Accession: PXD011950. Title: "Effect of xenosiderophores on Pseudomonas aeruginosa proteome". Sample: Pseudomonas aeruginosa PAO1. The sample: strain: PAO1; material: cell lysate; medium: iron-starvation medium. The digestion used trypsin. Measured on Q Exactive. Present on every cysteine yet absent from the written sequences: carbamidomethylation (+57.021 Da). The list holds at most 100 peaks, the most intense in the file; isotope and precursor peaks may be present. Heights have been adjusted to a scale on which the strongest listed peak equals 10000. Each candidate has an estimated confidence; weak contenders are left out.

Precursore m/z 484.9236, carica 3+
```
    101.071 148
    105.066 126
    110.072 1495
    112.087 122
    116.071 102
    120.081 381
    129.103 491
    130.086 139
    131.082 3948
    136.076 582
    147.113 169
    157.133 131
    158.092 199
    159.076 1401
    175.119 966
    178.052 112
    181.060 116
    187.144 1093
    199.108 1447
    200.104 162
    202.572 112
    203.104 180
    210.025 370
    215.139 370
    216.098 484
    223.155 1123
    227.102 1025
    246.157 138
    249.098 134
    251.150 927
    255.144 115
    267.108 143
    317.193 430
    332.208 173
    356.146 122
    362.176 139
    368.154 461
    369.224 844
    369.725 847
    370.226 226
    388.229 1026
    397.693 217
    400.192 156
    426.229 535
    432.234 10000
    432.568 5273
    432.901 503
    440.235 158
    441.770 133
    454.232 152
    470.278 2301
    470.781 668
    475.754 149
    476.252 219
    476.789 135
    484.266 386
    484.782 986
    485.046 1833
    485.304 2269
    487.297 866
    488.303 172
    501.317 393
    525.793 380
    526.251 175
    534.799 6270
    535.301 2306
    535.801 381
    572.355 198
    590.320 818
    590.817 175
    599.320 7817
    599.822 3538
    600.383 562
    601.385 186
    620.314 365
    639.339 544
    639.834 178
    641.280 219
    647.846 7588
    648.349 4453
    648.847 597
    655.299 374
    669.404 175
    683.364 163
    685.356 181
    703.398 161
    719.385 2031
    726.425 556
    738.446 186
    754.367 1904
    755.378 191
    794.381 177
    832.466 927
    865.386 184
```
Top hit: SAPEEGRGPALAAAR (firm, 99%)
Modifications: none
Calculated monoisotopic mass: 1451.7481 Da
Error: +0.6 ppm
Matched intensity: 70%
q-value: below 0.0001
Protein match: Pyochelin synthetase PchF (pchF, Q9HWG4)
Residues: 1486-1500
Observed mass: 1451.749 Da
Residues the ladder does not order: none
Peak identities: y13+++ 432.234; y12++ 599.320; y13++ 647.846; y11++ 534.799; y13+++ iso1 432.568; y13++ iso1 648.349; a2+ 131.082; y12++ iso1 599.822; y11++ iso1 535.301; y10++ 470.278; PE-CO internal 199.108; b2+ 159.076; y4+ 388.229; PE internal 227.102; y1+ 175.119; y12-H2O++ 590.320; y10++ iso1 470.781; y13++ iso2 648.847; y8+ 726.425; y13-NH3++ 639.339; y13+++ iso2 432.901; y3+ 317.193; y5+ 501.317; y11++ iso2 535.801; y11-H2O++ 525.793; y1-NH3+ 158.092; y6+ 572.355; y7+ 669.404; y12-H2O++ iso1 590.817; y14++ 683.364; EGRG internal 400.192; y2+ 246.157; y9++ 441.770; R-NH3 immonium 112.087; PEE internal 356.146